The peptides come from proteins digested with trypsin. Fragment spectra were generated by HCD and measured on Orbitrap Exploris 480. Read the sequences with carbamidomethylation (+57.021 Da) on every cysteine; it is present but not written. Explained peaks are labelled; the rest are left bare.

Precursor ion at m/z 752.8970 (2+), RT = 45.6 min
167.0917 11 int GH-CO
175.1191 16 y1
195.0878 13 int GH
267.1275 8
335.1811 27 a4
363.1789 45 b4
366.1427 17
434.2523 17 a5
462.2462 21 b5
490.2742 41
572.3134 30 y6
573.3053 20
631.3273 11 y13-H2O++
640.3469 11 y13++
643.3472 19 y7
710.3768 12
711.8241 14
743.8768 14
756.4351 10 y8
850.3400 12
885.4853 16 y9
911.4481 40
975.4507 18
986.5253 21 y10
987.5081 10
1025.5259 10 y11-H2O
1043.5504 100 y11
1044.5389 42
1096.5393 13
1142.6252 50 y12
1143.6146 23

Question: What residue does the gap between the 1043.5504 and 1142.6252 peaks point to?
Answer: The difference is 99.0748, which corresponds to valine (V), residue mass 99.0684.

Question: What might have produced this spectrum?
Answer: PAGHVGTELAPGTAAR (0.99)

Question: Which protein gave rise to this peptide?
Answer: Molybdopterin molybdenumtransferase (moeA, Q1LLY3), residues 85 to 100.

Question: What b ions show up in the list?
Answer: b4 and b5.

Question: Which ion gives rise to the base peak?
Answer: That peak, m/z 1043.5504, is y11: the last 11 residues (GTELAPGTAAR), charge 1+.

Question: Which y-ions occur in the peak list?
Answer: y1, y6, y7, y8, y9, y10, y11, y12 and y13.